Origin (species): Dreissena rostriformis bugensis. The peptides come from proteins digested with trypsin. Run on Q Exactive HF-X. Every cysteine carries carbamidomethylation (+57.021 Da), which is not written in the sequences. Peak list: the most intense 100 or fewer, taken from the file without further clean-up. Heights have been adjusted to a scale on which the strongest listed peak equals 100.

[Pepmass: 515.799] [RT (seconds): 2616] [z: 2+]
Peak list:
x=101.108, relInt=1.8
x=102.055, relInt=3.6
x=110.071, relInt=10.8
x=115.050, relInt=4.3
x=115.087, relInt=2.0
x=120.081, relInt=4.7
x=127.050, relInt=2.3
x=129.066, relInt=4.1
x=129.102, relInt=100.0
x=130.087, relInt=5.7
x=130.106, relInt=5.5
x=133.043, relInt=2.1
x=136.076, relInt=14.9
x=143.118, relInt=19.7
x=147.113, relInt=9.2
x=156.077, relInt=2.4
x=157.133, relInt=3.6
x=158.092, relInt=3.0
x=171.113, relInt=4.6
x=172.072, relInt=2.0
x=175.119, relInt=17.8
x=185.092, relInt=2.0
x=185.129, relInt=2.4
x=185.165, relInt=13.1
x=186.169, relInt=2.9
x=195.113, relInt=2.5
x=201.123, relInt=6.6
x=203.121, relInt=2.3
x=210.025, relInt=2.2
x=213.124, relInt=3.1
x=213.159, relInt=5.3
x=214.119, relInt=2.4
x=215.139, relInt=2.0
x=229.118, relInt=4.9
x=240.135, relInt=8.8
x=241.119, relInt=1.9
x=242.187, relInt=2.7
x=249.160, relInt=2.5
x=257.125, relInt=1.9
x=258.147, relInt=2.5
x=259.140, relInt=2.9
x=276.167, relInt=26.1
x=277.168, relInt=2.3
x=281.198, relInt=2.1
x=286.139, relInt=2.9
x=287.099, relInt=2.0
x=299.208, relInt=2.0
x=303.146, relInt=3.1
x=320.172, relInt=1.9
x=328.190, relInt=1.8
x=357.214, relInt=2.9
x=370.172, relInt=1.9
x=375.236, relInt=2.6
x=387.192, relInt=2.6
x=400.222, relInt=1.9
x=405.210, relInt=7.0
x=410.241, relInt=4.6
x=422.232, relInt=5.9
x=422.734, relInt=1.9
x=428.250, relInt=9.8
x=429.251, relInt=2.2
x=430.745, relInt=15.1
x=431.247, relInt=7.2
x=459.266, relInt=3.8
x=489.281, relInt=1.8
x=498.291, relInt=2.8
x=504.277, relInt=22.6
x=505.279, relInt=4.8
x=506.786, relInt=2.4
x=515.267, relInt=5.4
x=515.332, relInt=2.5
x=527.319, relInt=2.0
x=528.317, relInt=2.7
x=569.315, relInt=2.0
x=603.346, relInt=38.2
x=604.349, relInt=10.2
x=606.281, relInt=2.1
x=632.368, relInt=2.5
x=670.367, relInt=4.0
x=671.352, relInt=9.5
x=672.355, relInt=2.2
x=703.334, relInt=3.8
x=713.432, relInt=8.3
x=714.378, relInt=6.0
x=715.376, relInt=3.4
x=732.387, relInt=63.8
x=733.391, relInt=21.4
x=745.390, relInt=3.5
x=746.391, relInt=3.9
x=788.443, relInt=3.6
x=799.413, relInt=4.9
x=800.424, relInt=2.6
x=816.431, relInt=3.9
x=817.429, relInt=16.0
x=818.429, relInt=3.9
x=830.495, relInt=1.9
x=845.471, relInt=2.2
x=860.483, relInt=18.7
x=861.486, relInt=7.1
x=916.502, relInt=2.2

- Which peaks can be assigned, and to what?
  y1 175.119, y2 276.167, y3 405.210, y4 504.277, y5 603.346, y6 732.387, y7 860.483, y7++ 430.745, b2 171.113, b3 299.208, b4 428.250, b5 527.319, y1-NH3 158.092, y2-NH3 259.140, y6-H2O 714.378, y7-NH3++ 422.232, b3-H2O 281.198, b4-H2O 410.241, a2 143.118, int(EV-CO) 201.123, int(EV) 229.118, int(KE-H2O) 240.135, int(LK) 242.187, int(KE) 258.147, int(KEV) 357.214, imm(K) 101.108, imm(E) 102.055, y2 M+1 277.168, y7-NH3++ M+1 422.734, b4 M+1 429.251, y7++ M+1 431.247, y4 M+1 505.279, y5 M+1 604.349, y6-H2O M+1 715.376, y6 M+1 733.391, y7 M+1 861.486

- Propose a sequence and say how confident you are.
  GLKEVVETR
Conf.: near certain, 99%

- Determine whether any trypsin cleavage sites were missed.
  1 altogether: after K3.